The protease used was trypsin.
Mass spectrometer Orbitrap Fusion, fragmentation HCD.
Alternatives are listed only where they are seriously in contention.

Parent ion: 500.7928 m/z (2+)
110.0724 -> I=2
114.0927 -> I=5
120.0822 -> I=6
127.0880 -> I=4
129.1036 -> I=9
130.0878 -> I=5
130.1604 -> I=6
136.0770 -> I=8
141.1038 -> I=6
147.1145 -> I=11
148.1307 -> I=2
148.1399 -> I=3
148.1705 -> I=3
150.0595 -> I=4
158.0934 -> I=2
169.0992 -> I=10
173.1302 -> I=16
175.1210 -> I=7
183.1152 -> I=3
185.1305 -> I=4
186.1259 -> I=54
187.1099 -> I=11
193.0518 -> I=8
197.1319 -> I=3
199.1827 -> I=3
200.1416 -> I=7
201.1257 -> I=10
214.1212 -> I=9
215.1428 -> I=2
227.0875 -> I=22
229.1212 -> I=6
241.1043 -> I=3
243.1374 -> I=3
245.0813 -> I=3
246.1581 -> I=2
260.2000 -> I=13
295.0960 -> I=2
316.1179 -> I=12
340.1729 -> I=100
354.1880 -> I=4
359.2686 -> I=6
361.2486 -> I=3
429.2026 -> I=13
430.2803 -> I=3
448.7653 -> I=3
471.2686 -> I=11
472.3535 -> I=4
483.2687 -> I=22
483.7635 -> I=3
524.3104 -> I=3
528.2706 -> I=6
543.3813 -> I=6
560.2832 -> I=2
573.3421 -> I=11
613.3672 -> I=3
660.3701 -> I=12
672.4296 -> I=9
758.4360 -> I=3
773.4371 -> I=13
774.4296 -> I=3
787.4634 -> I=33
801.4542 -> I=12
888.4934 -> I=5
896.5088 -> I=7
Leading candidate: NVDEALVLK, 99%
Precursor mass error: +11.0 ppm | Explained intensity: 30% | Cleavages seen: 6 of 8 | Order not shown by the fragments: N1-V2, E4-A5
Identified fragments: 129.1036 y1-H2O, 130.0878 y1-NH3, 147.1145 y1, 186.1259 a2, 214.1212 b2, 260.2000 y2, 316.1179 int(DEA), 359.2686 y3, 429.2026 int(DEAL), 472.3535 y4, 672.4296 y6, 787.4634 y7